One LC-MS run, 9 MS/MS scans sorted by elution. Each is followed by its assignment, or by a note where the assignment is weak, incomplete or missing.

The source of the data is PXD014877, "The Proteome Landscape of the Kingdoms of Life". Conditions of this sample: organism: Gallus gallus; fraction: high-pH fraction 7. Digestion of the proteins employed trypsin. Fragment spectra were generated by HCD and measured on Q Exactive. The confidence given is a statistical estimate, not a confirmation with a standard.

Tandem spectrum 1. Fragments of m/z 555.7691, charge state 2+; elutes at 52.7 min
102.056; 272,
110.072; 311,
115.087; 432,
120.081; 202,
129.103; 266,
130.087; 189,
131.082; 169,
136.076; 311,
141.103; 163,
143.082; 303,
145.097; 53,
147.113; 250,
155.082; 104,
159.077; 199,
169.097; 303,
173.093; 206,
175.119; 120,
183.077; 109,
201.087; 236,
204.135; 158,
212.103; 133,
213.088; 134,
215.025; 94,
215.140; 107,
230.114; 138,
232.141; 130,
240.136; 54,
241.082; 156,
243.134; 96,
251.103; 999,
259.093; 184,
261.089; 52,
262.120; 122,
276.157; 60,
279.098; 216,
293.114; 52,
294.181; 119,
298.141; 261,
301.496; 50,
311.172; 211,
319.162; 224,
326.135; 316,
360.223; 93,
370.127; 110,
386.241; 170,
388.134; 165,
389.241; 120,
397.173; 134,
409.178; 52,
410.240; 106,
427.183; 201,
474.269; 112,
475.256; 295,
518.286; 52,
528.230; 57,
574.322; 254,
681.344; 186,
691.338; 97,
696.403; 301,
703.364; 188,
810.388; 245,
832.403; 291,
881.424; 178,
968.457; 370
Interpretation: AASAEYELEK
ID confidence: 99%
Competing matches: none
Neutral mass: 1109.524 Da
Ion assignments:
- y_1, 147.113
- y_2, 276.157
- y_3, 389.241
- y_4, 518.286
- y_5, 681.344
- y_6, 810.388
- y_7, 881.424
- y_8, 968.457
- b_2, 143.082
- b_3, 230.114
- y_1-H2O, 129.103
- y_1-NH3, 130.087
- b_3-H2O, 212.103
- a_2, 115.087
- immonium E, 102.056
- immonium Y, 136.076

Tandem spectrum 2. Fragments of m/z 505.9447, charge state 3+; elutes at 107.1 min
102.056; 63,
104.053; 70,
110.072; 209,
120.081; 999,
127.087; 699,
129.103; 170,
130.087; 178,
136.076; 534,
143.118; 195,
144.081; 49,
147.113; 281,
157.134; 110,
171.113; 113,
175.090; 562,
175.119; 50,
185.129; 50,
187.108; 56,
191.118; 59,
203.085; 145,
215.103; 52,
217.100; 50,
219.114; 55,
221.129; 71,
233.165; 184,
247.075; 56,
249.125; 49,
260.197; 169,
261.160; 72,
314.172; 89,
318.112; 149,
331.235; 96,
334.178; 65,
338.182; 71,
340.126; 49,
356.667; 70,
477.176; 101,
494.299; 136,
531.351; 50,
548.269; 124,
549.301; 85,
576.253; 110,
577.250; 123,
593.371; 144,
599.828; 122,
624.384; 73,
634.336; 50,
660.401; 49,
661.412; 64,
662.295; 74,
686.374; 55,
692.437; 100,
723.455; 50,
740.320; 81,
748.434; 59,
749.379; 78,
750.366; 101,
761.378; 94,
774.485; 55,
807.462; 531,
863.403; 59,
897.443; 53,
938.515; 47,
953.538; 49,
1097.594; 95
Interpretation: VAFTGSTEVGH(cam)LIK
ID confidence: 70%
Competing matches: none
Neutral mass: 1514.812 Da
Ion assignments:
- y_1, 147.113
- y_2, 260.197
- y_5, 624.384
- y_6, 723.455
- y_8, 953.538
- y_10, 1097.594
- y_10++, 549.301
- y_11++, 599.828
- b_2, 171.113
- y_1-H2O, 129.103
- y_1-NH3, 130.087
- a_2, 143.118
- immonium E, 102.056
- immonium H, 110.072
- immonium F, 120.081

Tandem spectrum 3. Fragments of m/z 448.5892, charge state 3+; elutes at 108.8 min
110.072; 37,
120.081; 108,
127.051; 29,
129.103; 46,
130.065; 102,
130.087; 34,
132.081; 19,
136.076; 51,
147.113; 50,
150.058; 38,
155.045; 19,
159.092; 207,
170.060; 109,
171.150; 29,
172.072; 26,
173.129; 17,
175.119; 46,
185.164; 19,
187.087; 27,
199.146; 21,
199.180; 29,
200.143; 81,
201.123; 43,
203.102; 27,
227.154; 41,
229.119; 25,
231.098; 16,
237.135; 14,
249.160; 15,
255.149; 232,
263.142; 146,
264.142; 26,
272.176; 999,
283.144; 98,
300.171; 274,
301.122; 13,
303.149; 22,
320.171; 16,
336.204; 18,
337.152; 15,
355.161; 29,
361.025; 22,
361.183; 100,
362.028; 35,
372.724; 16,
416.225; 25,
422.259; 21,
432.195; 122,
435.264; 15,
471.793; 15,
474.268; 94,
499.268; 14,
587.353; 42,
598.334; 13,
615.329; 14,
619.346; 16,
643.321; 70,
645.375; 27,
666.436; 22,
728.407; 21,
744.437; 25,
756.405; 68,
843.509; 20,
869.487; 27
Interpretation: GNDLVVVHVYVK as its M+2 isotope
ID confidence: 80%
Competing matches: none
Neutral mass: 1342.746 Da (M+2 peak)
Ion assignments:
- y_1, 147.113
- y_5, 645.375
- y_6, 744.437
- y_6++, 372.724
- y_7, 843.509
- y_7++, 422.259
- y_8++, 471.793
- b_2, 172.072
- b_11++, 598.334
- y_1-H2O, 129.103
- y_1-NH3, 130.087
- b_2-NH3, 155.045
- immonium H, 110.072
- immonium Y, 136.076

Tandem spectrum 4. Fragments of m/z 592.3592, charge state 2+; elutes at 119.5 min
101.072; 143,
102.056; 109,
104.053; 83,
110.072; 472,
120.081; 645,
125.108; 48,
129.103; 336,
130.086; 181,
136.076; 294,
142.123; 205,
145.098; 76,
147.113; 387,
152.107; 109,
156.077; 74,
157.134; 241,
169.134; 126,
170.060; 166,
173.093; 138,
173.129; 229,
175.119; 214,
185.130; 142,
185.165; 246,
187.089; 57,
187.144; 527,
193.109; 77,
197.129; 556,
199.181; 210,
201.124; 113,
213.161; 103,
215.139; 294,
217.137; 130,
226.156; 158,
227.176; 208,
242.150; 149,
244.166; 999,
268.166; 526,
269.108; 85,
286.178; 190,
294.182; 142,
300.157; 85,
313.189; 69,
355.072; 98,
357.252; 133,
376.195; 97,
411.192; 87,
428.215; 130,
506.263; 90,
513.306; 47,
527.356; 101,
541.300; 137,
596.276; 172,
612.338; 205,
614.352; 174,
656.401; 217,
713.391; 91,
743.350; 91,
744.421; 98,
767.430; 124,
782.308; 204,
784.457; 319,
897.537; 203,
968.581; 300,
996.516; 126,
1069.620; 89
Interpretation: LTALQEGLIPK as its M+1 isotope
ID confidence: 99%
Competing matches: none
Neutral mass: 1182.704 Da (M+1 peak)
Ion assignments:
- y_1, 147.113
- y_2, 244.166
- y_3, 357.252
- y_5, 527.356
- y_6, 656.401
- y_7, 784.457
- y_8, 897.537
- y_9, 968.581
- y_10, 1069.620
- b_2, 215.139
- b_3, 286.178
- b_7, 713.391
- y_1-H2O, 129.103
- y_1-NH3, 130.086
- y_2-H2O, 226.156
- y_7-NH3, 767.430
- b_2-H2O, 197.129
- b_3-H2O, 268.166
- a_2, 187.144
- internal TA-CO, 145.098
- internal AL-CO, 157.134
- internal TA, 173.093
- internal AL, 185.130
- internal LI-CO, 199.181
- internal LI, 227.176
- internal LQ, 242.150
- internal EGL, 300.157
- internal ALQ, 313.189
- internal LQEG, 428.215
- immonium Q, 101.072
- immonium E, 102.056

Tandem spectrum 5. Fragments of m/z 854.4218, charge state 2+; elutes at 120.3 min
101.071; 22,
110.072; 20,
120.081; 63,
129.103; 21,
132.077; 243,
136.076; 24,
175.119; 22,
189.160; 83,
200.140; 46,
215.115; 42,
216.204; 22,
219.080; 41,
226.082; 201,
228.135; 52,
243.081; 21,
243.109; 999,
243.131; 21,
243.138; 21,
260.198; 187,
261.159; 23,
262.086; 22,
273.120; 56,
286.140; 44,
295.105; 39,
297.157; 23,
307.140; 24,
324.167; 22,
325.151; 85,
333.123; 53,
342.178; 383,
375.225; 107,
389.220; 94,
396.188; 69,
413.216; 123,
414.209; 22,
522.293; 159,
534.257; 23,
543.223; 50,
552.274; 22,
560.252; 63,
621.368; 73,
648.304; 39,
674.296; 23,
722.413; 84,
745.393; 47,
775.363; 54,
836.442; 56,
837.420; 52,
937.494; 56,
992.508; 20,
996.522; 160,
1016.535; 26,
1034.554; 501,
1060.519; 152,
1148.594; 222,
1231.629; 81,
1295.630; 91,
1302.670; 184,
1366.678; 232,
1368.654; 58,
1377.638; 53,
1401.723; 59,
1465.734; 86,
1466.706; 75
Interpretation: no confident match
Neutral mass: 1706.829 Da

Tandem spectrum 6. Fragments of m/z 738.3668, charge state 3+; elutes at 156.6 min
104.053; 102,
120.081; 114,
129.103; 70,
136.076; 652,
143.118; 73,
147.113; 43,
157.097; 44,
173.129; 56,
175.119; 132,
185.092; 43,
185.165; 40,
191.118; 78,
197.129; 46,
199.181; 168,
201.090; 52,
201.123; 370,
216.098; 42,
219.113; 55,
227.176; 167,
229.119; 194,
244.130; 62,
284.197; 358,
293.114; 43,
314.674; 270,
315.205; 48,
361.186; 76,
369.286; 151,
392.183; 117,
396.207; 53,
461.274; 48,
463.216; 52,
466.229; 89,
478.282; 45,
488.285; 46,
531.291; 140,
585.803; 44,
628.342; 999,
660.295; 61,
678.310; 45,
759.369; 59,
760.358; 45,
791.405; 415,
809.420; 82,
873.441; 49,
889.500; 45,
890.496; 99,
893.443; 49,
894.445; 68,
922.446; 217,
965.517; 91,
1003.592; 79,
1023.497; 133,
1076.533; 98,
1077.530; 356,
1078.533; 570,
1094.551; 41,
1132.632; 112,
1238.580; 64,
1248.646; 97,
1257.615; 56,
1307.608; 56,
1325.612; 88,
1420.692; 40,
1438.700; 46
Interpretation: DLFANNVLSGGTTMYPGIADR as its M+1 isotope
ID confidence: 55%
Competing matches: DLYGNIVLSGGTTM(ox)FPGIADR, 20%; DLYGNIVLSGGTTM(ox)FPGIGER, 15%
The evidence is split between these peptides.
Neutral mass: 2212.079 Da (M+1 peak)
Ion assignments, taking the likeliest candidate:
- y_1, 175.119
- y_3, 361.186
- y_5, 531.291
- y_6, 628.342
- y_6++, 314.674
- y_7, 791.405
- y_7++, 396.207
- y_8, 922.446
- y_9, 1023.497
- y_12, 1238.580
- y_13, 1325.612
- y_14, 1438.700
- b_2, 229.119
- y_13-H2O, 1307.608
- y_14-H2O, 1420.692
- a_2, 201.123
- internal FA-CO, 191.118
- internal GGT, 216.098
- internal FA, 219.113
- immonium M, 104.053
- immonium F, 120.081
- immonium Y, 136.076

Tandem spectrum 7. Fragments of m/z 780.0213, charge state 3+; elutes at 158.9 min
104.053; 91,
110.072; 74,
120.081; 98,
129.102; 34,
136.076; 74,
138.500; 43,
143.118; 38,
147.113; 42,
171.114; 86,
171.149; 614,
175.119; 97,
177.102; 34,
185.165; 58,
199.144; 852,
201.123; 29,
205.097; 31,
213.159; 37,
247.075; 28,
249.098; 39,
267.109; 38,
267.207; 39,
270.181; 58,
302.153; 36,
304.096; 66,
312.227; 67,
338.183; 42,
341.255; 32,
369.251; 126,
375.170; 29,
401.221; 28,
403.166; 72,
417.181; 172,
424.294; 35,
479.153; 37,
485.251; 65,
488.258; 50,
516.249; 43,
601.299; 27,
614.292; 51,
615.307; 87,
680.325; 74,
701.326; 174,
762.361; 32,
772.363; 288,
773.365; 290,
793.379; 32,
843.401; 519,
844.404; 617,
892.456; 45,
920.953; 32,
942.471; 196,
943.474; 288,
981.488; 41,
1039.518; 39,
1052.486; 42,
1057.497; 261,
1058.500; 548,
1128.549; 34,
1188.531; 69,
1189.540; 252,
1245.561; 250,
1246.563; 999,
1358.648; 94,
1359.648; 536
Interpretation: EHDDPMAYIHFTAEGEVTFK as its M+1 isotope
ID confidence: 55%
Competing matches: none
Neutral mass: 2337.042 Da (M+1 peak)
Ion assignments:
- y_1, 147.113
- y_9, 981.488
- y_10, 1128.549
- y_16++, 920.953
- b_2, 267.109
- y_1-H2O, 129.102
- b_2-H2O, 249.098
- b_4-H2O, 479.153
- immonium M, 104.053
- immonium H, 110.072
- immonium F, 120.081
- immonium Y, 136.076

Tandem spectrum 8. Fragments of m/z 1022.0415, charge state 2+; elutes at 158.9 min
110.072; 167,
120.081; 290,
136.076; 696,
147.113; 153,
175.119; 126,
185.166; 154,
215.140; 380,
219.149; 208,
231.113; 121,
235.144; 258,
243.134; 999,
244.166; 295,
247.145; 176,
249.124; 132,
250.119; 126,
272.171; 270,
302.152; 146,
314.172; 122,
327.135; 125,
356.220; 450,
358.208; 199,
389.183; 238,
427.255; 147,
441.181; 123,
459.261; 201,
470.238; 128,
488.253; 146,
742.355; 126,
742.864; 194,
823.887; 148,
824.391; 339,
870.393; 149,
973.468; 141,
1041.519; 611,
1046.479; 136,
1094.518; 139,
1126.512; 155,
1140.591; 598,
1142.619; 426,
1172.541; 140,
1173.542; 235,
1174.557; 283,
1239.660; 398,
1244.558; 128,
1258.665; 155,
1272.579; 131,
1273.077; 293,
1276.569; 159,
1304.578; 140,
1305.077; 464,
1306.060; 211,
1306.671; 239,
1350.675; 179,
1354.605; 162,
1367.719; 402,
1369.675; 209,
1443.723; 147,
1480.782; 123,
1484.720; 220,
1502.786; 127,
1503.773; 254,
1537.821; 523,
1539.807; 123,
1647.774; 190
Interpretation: FTASVGIQVVGD(-h2o)DLTVTNPK
ID confidence: 35%
Competing matches: FTASVGIQVVGDD(-h2o)LTVTNPK, 35%; FTASVGIQVVGDDLT(-h2o)VTNPK, 20%
The doubt is over which residue is modified.
Neutral mass: 2042.068 Da
Ion assignments, taking the likeliest candidate:
- y_1, 147.113
- y_2, 244.166
- y_3, 358.208
- y_4, 459.261
- y_10, 1041.519
- y_11, 1140.591
- y_12, 1239.660
- y_13, 1367.719
- y_15, 1537.821
- b_2, 249.124
- b_2-H2O, 231.113
- b_3-H2O, 302.152
- b_4-H2O, 389.183
- b_5-H2O, 488.253
- immonium F, 120.081

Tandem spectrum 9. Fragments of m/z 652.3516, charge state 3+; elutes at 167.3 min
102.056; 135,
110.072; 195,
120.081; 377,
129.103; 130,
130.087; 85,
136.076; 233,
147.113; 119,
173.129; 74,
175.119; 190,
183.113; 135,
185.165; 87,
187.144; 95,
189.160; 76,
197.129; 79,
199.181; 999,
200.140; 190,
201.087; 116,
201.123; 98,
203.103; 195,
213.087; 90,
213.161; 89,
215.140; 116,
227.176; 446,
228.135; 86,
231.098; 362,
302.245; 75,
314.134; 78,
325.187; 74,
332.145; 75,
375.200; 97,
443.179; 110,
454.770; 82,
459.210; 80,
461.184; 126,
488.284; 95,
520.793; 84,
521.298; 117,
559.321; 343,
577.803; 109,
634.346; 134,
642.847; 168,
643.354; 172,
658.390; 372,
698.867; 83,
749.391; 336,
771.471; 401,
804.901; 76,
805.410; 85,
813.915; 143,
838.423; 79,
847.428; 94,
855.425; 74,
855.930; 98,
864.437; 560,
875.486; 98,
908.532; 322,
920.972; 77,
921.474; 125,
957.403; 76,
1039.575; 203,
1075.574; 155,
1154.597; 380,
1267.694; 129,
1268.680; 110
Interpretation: ILTETEIDMHLVALAER as its M+1 isotope
ID confidence: 99%
Competing matches: none
Neutral mass: 1954.033 Da (M+1 peak)
Ion assignments:
- y_1, 175.119
- y_3, 375.200
- y_4, 488.284
- y_5, 559.321
- y_6, 658.390
- y_7, 771.471
- y_8, 908.532
- y_8++, 454.770
- y_9, 1039.575
- y_10, 1154.597
- y_10++, 577.803
- y_11, 1267.694
- y_11++, 634.346
- y_12++, 698.867
- y_13++, 749.391
- y_14++, 813.915
- y_15++, 864.437
- y_16++, 920.972
- b_2, 227.176
- y_14-H2O++, 804.901
- y_15-H2O++, 855.425
- y_15-NH3++, 855.930
- a_2, 199.181
- internal LV-CO, 185.165
- internal LT-CO, 187.144
- internal LT-H2O, 197.129
- internal AE, 201.087
- internal TE-CO, 203.103
- internal TE-H2O, 213.087
- internal LV, 213.161
- internal LT, 215.140
- internal TE, 231.098
- internal TET-H2O, 314.134
- internal TET, 332.145
- internal TEID, 459.210
- immonium E, 102.056
- immonium H, 110.072
- y_16++ iso1, 921.474